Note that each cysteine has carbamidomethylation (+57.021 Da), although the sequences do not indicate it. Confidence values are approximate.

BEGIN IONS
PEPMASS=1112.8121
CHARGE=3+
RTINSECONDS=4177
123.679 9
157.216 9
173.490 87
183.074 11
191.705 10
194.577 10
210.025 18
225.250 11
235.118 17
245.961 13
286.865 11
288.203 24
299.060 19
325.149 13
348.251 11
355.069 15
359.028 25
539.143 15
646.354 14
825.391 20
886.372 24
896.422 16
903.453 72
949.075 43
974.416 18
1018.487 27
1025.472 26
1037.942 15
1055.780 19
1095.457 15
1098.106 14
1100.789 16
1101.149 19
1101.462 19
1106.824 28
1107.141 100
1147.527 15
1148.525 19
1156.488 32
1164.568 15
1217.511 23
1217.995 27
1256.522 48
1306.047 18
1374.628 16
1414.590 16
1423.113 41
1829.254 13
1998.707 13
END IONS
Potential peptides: {"TAMSTPHVAEPAENEHDEQDEN(+0.98)GAEASAELR": "90%"}
Mods: deamidation on N22 | Theoretical neutral mass: 3335.4120 Da | Error: +0.7 ppm | Matched intensity: 49% | Backbone bonds with an ion: 12 of 30 | Protein: Moesin (Msn, P26041) | Species: Mus musculus
Assignments:
internal PH 235.12
y2 288.20
y6 646.35
b8 825.39
y16++ 886.37
b9 896.42
y9 903.45
y10 1018.49
b10 1025.47
b19++ 1037.94
b20++ 1095.46
parent-NH3+++ 1107.14
y11 1147.53
y11 isotope 1148.53
y21++ 1156.49
y23++ 1256.52
y24++ 1306.05
y26-NH3++ 1414.59
y26++ 1423.11

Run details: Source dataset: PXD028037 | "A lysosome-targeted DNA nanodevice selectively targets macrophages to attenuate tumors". Material from Mus musculus was analysed. Cleavage enzyme: trypsin. The measurements used Orbitrap Fusion Lumos as the mass spectrometer and HCD for fragmentation.